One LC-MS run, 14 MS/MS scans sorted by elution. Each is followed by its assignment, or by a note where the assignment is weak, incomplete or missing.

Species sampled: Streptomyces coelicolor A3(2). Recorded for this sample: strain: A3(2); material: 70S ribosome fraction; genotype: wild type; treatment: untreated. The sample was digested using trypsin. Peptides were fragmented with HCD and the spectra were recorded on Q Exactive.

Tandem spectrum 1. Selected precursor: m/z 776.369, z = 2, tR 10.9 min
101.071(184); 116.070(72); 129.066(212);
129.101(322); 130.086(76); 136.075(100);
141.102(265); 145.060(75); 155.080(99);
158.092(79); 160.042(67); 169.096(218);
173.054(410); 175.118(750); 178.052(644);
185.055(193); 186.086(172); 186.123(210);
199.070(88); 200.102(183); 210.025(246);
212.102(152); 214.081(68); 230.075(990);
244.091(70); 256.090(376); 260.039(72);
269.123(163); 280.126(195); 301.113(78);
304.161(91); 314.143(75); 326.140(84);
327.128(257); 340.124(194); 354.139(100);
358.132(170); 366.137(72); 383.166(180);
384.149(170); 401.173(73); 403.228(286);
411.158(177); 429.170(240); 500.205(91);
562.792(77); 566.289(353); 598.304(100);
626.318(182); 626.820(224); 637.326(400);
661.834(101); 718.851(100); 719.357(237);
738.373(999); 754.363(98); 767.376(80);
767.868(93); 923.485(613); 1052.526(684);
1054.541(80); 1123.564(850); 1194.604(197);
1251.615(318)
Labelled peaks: y1 +R at 175.118, y2 +E at 304.161, y3 +V at 403.228, y4 +Y at 566.289, y5 +A at 637.326, y6 +T at 738.373, y7 +K[+57.0215] at 923.485, y8 +E at 1052.526, y9 +A at 1123.564, y10 +A at 1194.604, y11 +G at 1251.615, y11++ at 626.318, y12++ +A at 661.834, y14++ +GG at 718.851, b2 +DG at 173.054, b3 +G at 230.075, b4 +A at 301.113, b5 +G at 358.132, b6 +A at 429.170, b7 +A at 500.205, y1-NH3 at 158.092, b5-H2O at 340.124, b6-H2O at 411.158, a2 at 145.060, a6 at 401.173, GA-CO internal at 101.071, GA internal at 129.066, GGA internal at 186.086, AGA internal at 200.102, imm(Y) at 136.075, y11++ isotope at 626.820
Peptide call: DGGAGAAEK[+57.0215]TAYVER (0.90)
PTMs: carbamidomethylation on K9
Theoretical neutral mass: 1550.7325 Da
Matched intensity: 64%
Observed mass: 1550.723 Da

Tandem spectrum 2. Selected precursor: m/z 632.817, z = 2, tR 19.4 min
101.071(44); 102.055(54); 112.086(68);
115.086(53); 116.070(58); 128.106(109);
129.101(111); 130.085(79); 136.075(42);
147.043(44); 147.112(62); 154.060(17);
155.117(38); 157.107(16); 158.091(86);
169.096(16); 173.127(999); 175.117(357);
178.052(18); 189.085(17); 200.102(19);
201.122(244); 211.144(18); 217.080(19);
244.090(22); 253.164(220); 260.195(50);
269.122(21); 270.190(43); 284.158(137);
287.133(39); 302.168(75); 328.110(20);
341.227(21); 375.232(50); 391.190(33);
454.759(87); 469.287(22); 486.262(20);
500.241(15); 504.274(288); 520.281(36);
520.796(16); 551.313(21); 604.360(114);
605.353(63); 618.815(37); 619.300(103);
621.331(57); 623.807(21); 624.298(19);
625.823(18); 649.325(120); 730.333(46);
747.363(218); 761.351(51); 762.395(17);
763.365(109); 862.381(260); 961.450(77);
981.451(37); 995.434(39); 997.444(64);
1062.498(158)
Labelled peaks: y1 +R at 175.117, y3 +TV at 375.232, y4 +E at 504.274, y5 +D at 619.300, y6 +Q at 747.363, y7 +D at 862.381, y8 +V at 961.450, y9 +T at 1062.498, b2 +SI at 201.122, b3 +T at 302.168, y1-H2O at 157.107, y1-NH3 at 158.091, y4-H2O at 486.262, y6-NH3 at 730.333, b3-H2O at 284.158, a2 at 173.127, DQ internal at 244.090, imm(Q) at 101.071, imm(E) at 102.055, imm(R-NH3) at 112.086
Peptide call: SITVDQDETVR via the M+2 peak (0.99)
PTMs: none
Theoretical neutral mass: 1261.6150 Da
Matched intensity: 61%
Observed mass: 1263.619 Da (M+2 peak)

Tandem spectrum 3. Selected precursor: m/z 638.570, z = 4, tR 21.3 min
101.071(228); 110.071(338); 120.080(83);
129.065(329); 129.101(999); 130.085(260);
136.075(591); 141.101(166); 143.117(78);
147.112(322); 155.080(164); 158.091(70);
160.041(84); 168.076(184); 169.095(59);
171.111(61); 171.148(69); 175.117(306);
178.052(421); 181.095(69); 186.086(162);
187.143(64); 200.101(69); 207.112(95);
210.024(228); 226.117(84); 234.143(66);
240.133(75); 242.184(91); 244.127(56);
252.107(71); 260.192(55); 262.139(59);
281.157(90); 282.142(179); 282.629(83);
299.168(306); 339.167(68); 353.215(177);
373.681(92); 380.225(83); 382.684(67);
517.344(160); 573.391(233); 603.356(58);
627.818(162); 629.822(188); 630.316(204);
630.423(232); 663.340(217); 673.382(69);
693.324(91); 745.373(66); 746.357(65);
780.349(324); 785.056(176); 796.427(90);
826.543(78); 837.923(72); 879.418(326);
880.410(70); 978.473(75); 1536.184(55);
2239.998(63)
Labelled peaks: y1 +K at 147.112, y2 +L at 260.192, y7 at 796.427, y12++ at 627.818, y13++ +A at 663.340, y16++ +SVY at 837.923, b2 +AG at 129.065, b3 +A at 200.101, y1-H2O at 129.101, y1-NH3 at 130.085, y2-H2O at 242.184, a2 at 101.071, GAP internal at 226.117, GGH internal at 252.107, imm(H) at 110.071, imm(Y) at 136.075
Peptide call: AGAPTGGHNLSVYAGSDKAHQEAALK via the M+1 peak (0.90)
PTMs: none
Theoretical neutral mass: 2549.2623 Da
Matched intensity: 39%
Observed mass: 2550.251 Da (M+1 peak)

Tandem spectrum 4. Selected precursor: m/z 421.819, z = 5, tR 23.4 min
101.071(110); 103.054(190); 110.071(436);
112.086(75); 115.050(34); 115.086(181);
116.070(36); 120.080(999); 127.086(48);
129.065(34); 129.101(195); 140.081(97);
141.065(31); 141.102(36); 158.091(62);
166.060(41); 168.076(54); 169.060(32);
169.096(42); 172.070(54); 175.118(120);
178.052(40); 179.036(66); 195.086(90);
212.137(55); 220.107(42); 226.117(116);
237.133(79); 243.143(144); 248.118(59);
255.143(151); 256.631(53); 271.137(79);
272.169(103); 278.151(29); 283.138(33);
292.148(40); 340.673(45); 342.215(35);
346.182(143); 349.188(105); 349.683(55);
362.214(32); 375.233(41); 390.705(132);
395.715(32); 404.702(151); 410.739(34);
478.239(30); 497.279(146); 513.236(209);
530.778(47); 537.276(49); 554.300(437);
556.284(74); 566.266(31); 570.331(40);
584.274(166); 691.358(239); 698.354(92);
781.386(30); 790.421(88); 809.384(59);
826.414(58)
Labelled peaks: y1 +R at 175.118, y2 +P at 272.169, y4 +PQ at 497.279, y5 +G at 554.300, y6 +H at 691.358, y6++ at 346.182, y7 +V at 790.421, y7++ at 395.715, y11++ at 530.778, b7 at 698.354, b7++ at 349.683, b8 +Q at 826.414, y2-NH3 at 255.143, y5-NH3 at 537.276, b2-H2O at 168.076, b2-NH3 at 169.060, b5-NH3 at 513.236, b5-H2O++ at 256.631, b6-NH3 at 584.274, b6-H2O++ at 292.148, b7-H2O++ at 340.673, b8-NH3 at 809.384, b8-H2O++ at 404.702, b9-H2O++ at 478.239, a1 at 101.071, a2 at 158.091, GG internal at 115.050, AG internal at 129.065, AP-CO internal at 141.102, AP internal at 169.096, GGG internal at 172.070, HG internal at 195.086, PQ internal at 226.117, VH internal at 237.133, GGGV internal at 271.137, GPQ internal at 283.138, imm(H) at 110.071, imm(R-NH3) at 112.086, imm(F) at 120.080
Peptide call: QGSTRAPQFAGGGVVHGPQPR via the M+1 peak (0.90)
PTMs: none
Theoretical neutral mass: 2103.0722 Da
Matched intensity: 73%
Observed mass: 2104.059 Da (M+1 peak)

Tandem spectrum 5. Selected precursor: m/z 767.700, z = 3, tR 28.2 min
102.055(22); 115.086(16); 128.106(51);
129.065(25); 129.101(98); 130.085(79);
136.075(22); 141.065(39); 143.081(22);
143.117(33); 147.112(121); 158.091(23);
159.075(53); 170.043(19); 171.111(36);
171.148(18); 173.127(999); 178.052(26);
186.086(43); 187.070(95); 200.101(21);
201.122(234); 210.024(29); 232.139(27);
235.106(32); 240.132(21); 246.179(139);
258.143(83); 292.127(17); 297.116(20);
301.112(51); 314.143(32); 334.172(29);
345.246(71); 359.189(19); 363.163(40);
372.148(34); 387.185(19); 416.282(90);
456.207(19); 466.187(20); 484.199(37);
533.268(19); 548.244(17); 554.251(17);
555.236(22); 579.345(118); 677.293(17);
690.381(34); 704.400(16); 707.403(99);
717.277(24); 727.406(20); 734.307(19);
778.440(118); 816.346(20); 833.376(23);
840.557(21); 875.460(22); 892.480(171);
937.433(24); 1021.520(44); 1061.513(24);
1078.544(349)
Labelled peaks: y2 +GR at 232.139, y6 at 677.293, y17++ at 937.433, b2 +AA at 143.081, b3 +G at 200.101, y1-NH3 at 158.091, a2 at 115.086, imm(E) at 102.055
Peptide call: AAGQVVEAGREQQVAEGC[+57.0215]LDGR via the M+1 peak (0.30); or something unlisted (0.70)
Observed mass: 2300.078 Da (M+1 peak)

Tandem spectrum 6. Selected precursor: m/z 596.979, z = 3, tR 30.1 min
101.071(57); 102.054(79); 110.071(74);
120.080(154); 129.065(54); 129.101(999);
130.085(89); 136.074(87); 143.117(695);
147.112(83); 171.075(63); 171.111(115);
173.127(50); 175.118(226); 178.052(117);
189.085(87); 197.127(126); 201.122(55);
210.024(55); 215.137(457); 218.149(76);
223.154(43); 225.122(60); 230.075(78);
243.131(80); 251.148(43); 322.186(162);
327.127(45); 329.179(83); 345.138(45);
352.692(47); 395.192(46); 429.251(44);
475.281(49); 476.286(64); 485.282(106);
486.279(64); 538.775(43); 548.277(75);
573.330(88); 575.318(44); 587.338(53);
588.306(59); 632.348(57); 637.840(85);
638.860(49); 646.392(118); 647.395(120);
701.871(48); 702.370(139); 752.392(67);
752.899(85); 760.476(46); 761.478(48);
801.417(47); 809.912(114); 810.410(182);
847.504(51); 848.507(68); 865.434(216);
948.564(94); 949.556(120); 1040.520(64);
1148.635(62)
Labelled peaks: y1 +R at 175.118, y2 +F at 322.186, y4 +PE at 548.277, y5++ +R at 352.692, y8++ +KED at 538.775, y9++ +V at 588.306, y10++ +V at 637.840, y11++ +Q at 701.871, y12++ +T at 752.392, y13++ +N[+0.9840] at 809.912, b2 +GI at 171.111, a2 at 143.117, N[+0.9840]TQ-H2O internal at 327.127, TQV internal at 329.179, N[+0.9840]TQ internal at 345.138, imm(Q) at 101.071, imm(E) at 102.054, imm(F) at 120.080, y12++ isotope at 752.899, y13++ isotope at 810.410
Peptide call: GIN[+0.9840]TQVVKEDRPEFR (0.80); or GINTQ[+0.9840]VVKEDRPEFR (0.10); or GINTQVVKEDRPEFR via the M+1 peak (0.05)
Observed mass: 1787.915 Da

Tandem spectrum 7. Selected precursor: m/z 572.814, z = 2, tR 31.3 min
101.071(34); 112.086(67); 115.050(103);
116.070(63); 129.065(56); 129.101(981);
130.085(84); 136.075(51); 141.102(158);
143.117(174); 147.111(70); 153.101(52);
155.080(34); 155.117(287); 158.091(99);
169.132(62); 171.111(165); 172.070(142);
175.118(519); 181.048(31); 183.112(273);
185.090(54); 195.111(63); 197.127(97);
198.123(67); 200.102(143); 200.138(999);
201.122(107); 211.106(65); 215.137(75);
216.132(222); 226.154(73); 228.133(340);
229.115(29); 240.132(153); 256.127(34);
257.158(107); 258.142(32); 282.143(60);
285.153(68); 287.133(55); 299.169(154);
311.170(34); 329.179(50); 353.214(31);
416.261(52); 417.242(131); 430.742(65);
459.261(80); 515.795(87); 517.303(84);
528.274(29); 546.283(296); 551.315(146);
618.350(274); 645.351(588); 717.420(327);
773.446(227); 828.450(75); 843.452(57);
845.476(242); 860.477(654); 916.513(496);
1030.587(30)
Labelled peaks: y1 +R at 175.118, y3 +IE at 417.242, y4 +E at 546.283, y5 +V at 645.351, y6 +K at 773.446, y7 +S at 860.477, y7++ at 430.742, y9 +GI at 1030.587, y9++ at 515.795, b1 +[+43.0058]-A at 115.050, b2 +G at 172.070, b3 +I at 285.153, y1-NH3 at 158.091, y2-NH3 at 287.133, y4-H2O at 528.274, y7-NH3 at 843.452, a3 at 257.158, GIS-H2O internal at 240.132, GIS internal at 258.142, imm(R-NH3) at 112.086
Peptide call: [+43.0058]-AGISKVEIER (0.90)
PTMs: carbamylation on the N-terminus
Theoretical neutral mass: 1143.6248 Da
Matched intensity: 33%
Observed mass: 1143.613 Da

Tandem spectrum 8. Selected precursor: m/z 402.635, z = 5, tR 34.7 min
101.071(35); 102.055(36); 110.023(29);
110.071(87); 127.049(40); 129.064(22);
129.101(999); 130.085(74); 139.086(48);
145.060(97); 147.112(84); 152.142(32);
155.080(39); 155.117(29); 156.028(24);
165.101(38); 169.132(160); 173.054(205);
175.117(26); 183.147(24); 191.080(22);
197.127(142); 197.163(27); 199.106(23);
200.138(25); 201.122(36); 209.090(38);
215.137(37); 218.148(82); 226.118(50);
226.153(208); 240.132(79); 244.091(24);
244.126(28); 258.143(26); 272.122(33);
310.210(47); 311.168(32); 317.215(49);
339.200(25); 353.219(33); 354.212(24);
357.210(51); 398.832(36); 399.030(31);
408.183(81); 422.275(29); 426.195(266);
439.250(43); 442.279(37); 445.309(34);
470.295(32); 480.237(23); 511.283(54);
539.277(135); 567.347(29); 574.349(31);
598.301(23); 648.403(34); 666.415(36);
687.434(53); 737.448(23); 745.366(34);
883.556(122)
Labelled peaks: y1 +K at 147.112, y2 +A at 218.148, y3 +V at 317.215, y4 +K at 445.309, y5 +E at 574.349, y6 +L at 687.434, y8 +PV at 883.556, y8++ at 442.279, y1-H2O at 129.101, y1-NH3 at 130.085, y2-H2O at 200.138, y2-NH3 at 201.122, b3-H2O at 311.168, b4-H2O at 426.195, b5-H2O at 539.277, a1 at 102.055, GAP internal at 226.118, DGA internal at 244.091, VDG internal at 272.122, PVL internal at 310.210, GAPK internal at 354.212, KDL internal at 357.210, PKPV internal at 422.275, PVLE internal at 439.250, VLEK internal at 470.295, PVLEK internal at 567.347, PVLEKV internal at 666.415
Peptide call: EAKDLVDGAPKPVLEKVAK via the M+2 peak (0.90)
PTMs: none
Theoretical neutral mass: 2006.1412 Da
Matched intensity: 56%
Observed mass: 2008.139 Da (M+2 peak)

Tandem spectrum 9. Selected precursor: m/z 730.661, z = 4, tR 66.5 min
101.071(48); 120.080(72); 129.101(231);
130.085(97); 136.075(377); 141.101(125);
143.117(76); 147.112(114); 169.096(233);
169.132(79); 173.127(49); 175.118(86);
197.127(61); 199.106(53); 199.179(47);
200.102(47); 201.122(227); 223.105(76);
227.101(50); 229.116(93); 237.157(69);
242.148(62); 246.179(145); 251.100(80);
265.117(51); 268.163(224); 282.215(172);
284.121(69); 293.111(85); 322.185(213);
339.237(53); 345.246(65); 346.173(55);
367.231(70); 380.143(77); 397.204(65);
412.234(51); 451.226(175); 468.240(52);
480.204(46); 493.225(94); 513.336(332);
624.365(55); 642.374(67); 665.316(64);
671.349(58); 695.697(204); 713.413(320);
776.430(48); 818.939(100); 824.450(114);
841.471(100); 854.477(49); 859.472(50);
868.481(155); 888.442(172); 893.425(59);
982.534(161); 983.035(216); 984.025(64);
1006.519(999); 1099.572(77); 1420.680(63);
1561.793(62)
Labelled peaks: y1 +K at 147.112, y2 +V at 246.179, y3 +V at 345.246, y3++ at 173.127, y5 +PA at 513.336, y6 +E at 642.374, y7 +A at 713.413, y8 +Q at 841.471, b2 +LS at 201.122, b4 +YE at 493.225, b14++ at 818.939, b15++ +V at 868.481, b17++ +ID at 982.534, y1-H2O at 129.101, y1-NH3 at 130.085, y6-H2O at 624.365, y8-NH3 at 824.450, y8-H2O++ at 412.234, b3-H2O at 346.173, b15-H2O++ at 859.472, PAV internal at 268.163, PEG internal at 284.121, PAVV internal at 367.231, SYE internal at 380.143, PEGI internal at 397.204, imm(Q) at 101.071, imm(Y) at 136.075, b17++ isotope at 983.035
Peptide call: LSYEIKKKPEGIYSVIDLQAEPAVVK via the M+2 peak (0.90)
PTMs: none
Theoretical neutral mass: 2916.6212 Da
Matched intensity: 48%
Observed mass: 2918.615 Da (M+2 peak)

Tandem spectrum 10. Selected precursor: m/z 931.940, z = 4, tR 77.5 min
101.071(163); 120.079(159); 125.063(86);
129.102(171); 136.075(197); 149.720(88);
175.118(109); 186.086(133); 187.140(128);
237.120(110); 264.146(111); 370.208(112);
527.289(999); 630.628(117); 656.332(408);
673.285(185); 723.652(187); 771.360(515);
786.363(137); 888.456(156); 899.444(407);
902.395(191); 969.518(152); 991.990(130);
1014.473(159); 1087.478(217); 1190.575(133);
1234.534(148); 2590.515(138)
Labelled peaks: y1 +R at 175.118, y5 at 527.289, y5++ at 264.146, y6 +E at 656.332, y7 +D at 771.360, y8 +M at 902.395, y10 +GQ at 1087.478, y11 +F at 1234.534, b6 at 673.285, b7 +L at 786.363, b8 +I at 899.444, b9 +D at 1014.473, GQ internal at 186.086, imm(Q) at 101.071, imm(F) at 120.079
Peptide call: TREGNDLIDEM[+15.9949]SESGVIDKTALVFGQMDEPPGTR via the M+1 peak (0.90)
PTMs: oxidation on M11
Theoretical neutral mass: 3722.7404 Da
Matched intensity: 68%
Observed mass: 3723.731 Da (M+1 peak)

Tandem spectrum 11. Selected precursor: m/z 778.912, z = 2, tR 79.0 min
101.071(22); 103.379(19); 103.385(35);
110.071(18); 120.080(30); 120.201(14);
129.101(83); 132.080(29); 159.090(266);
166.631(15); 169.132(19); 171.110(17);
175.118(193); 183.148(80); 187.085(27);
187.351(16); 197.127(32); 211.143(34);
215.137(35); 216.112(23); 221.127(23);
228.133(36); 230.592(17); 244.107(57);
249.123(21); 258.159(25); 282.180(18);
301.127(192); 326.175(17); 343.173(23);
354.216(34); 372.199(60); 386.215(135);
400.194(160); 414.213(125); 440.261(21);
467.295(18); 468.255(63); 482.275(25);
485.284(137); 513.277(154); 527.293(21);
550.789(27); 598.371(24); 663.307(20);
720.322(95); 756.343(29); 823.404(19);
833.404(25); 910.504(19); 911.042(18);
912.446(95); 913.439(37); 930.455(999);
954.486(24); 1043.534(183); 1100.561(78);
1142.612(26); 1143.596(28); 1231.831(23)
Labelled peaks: y1 +R at 175.118, y7 at 663.307, y8 +G at 720.322, y9 +L at 833.404, y10 +P at 930.455, y11 +I at 1043.534, y12 +V at 1142.612, b2 +LG at 171.110, b3 +G at 228.133, b4 +W at 414.213, b5 +V at 513.277, y10-H2O at 912.446, y10-NH3 at 913.439, a4 at 386.215, a5 at 485.284, IP-CO internal at 183.148, IP internal at 211.143, GW-CO internal at 216.112, GW internal at 244.107, GGW internal at 301.127, GWV internal at 343.173, GGWV internal at 400.194, imm(W) at 159.090
Peptide call: LGGWVIPLGGASTGDR via the M+1 peak (0.99)
PTMs: none
Theoretical neutral mass: 1554.8154 Da
Matched intensity: 75%
Observed mass: 1555.809 Da (M+1 peak)

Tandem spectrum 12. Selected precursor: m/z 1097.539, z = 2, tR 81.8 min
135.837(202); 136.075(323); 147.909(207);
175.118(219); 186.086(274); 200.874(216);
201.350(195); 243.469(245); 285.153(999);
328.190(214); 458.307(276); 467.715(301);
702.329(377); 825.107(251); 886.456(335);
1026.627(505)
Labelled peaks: y1 +R at 175.118, y7 at 702.329, y9 +AL at 886.456, b2 +NA at 186.086, b3 +V at 285.153, imm(Y) at 136.075
Peptide call: NAVLYAGEVNFEALGMANGPR via the M+1 peak (0.90)
PTMs: none
Theoretical neutral mass: 2192.0684 Da
Matched intensity: 49%
Observed mass: 2193.063 Da (M+1 peak)

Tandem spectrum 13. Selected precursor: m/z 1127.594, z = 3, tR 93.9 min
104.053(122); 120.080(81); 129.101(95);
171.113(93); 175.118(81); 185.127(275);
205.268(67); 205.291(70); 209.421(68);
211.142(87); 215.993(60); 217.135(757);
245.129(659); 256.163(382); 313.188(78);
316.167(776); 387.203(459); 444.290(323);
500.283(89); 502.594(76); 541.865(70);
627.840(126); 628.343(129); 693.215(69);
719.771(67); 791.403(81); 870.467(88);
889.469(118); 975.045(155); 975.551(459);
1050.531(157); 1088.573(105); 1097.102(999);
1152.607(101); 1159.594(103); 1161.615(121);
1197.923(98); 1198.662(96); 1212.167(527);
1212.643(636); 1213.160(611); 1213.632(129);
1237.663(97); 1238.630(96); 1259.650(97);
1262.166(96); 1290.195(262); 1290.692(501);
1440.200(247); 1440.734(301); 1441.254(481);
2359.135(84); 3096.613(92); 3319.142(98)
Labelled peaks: y1 +R at 175.118, y4 +VLG at 444.290, y12++ at 627.840, y19++ at 975.045, y21++ +PF at 1097.102, y22++ +E at 1161.615, y25++ +GVT at 1290.195, y28++ +GDQ[+0.9840] at 1440.734, b2 +ML at 245.129, b3 +A at 316.167, b4 +A at 387.203, b5 +L at 500.283, y12-NH3 at 1237.663, y21-NH3++ at 1088.573, y22-H2O++ at 1152.607, a2 at 217.135, LG internal at 171.113, LA internal at 185.127, PI internal at 211.142, LAA internal at 256.163, imm(M) at 104.053, imm(F) at 120.080, y12++ isotope at 628.343, y19++ isotope at 975.551, y25++ isotope at 1290.692
Peptide call: MLAALGDQ[+0.9840]GVTEPFPIQAATLPNSLAGRDVLGR via the M+1 peak (0.45); or MLAALGDQGVTEPFPIQAATLPNSLAGRDVLGR via the M+2 peak (0.45)
A deamidated peptide is hard to tell from a heavier isotope of the unmodified one.
Observed mass: 3379.760 Da (M+1 peak)

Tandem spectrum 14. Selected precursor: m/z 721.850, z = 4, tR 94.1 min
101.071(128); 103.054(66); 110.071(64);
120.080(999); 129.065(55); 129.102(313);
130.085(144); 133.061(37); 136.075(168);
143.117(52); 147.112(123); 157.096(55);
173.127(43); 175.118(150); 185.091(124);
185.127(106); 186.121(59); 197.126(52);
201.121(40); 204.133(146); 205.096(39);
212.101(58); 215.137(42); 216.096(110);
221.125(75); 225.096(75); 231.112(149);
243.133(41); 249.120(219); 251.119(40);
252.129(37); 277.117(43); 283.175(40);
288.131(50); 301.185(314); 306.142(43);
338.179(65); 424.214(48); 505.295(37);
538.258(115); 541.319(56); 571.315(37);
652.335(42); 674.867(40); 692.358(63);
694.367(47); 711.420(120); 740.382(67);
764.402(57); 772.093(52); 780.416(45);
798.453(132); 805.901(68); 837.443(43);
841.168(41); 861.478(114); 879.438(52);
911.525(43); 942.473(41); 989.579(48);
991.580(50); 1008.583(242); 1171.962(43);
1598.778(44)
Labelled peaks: y1 +R at 175.118, y4 +THK at 541.319, y6 +GL at 711.420, y7 +S at 798.453, y9 +PL at 1008.583, y13++ at 740.382, y14++ +M at 805.901, y15++ +F at 879.438, b2 +EF at 277.117, a2 at 249.120, FGT-H2O internal at 288.131, FGT internal at 306.142, imm(Q) at 101.071, imm(H) at 110.071, imm(F) at 120.080
Peptide call: EFFGTSQLSQFMDQNNPLSGLTHKR via the M+2 peak (0.90)
PTMs: none
Theoretical neutral mass: 2881.3817 Da
Matched intensity: 40%
Observed mass: 2883.371 Da (M+2 peak)